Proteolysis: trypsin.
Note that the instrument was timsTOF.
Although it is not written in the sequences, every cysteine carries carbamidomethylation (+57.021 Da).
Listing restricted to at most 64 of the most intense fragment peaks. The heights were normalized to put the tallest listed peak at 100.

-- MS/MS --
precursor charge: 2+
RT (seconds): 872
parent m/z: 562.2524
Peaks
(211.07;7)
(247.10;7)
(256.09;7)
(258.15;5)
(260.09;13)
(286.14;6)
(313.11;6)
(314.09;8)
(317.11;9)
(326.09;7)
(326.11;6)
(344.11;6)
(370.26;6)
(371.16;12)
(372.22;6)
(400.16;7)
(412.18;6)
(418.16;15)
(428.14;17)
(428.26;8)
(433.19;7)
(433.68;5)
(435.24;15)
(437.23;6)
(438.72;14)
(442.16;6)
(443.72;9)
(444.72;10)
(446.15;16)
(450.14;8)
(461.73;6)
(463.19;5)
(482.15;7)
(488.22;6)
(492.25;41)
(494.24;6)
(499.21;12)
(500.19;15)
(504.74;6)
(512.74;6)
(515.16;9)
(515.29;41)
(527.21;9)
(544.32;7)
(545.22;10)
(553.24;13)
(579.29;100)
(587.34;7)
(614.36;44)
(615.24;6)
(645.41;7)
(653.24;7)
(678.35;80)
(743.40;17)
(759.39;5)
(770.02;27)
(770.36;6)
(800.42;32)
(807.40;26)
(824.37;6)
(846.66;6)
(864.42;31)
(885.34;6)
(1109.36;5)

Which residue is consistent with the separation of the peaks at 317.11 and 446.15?
With a residue mass of 129.04, glutamate (E) matches the gap of 129.04.

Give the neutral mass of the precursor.
M = (m/z − 1.00728) × 2 = 1122.490 Da.

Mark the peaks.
[(435.24, "y3 +LM[+15.9949]R"), (492.25, "y4 +G"), (579.29, "y5 +S"), (678.35, "y6 +V"), (807.40, "y7 +E"), (864.42, "y8 +G"), (260.09, "b3 +SGD"), (317.11, "b4 +G"), (446.15, "b5 +E"), (545.22, "b6 +V"), (428.26, "y4-CH4SO"), (515.29, "y5-CH4SO"), (614.36, "y6-CH4SO"), (743.40, "y7-CH4SO"), (800.42, "y8-CH4SO"), (428.14, "b5-H2O"), (527.21, "b6-H2O"), (553.24, "p-H2O++"), (286.14, "GEV internal")]

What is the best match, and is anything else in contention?
- SGDGEVSGLM[+15.9949]R - secure, 99%